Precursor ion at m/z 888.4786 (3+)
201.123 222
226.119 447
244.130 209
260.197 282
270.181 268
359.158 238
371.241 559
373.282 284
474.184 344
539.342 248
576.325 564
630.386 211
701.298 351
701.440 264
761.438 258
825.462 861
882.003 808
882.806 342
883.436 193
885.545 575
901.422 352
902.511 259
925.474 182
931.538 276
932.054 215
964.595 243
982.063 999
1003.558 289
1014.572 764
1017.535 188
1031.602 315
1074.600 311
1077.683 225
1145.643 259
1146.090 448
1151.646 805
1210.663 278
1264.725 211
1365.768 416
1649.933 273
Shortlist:
1) N(deam)KDDQVTVIGAGVTLHEALAAADLLK [98%]
Elemental formula: C116H195N31O40
Monoisotopic mass: 2662.4178 Da
Cleavages seen: 18 of 25
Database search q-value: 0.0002
Protein match: Transketolase (TKT, Q6B855)
Species: Bos taurus
Explained peaks: 201.123 int. VT; 226.119 b(2)-H2O; 244.130 b(2); 260.197 y(2); 270.181 int. VIG; 359.158 b(3); 373.282 y(3); 474.184 b(4); 576.325 y(11)^2; 630.386 y(6); 701.298 b(6); 761.438 y(15)^2; 825.462 y(17)^2; 882.003 y(18)^2; 882.806 prec-NH3^3; 885.545 y(9); 901.422 b(8); 925.474 b(18)^2; 931.538 y(19)^2; 982.063 y(20)^2; 1014.572 y(10); 1017.535 b(20)^2; 1031.602 y(21)^2; 1146.090 b(23)^2; 1151.646 y(11); 1210.663 y(24)^2; 1264.725 y(12); 1365.768 y(13); 1649.933 y(17)

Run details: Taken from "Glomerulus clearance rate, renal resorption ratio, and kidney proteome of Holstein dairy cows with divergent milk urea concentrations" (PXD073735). Sample species: Bos taurus. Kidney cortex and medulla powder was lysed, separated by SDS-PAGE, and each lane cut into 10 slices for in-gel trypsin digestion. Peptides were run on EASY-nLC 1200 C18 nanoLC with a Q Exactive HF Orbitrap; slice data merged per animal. The proteins underwent trypsin digestion. Instrument = Q Exactive HF.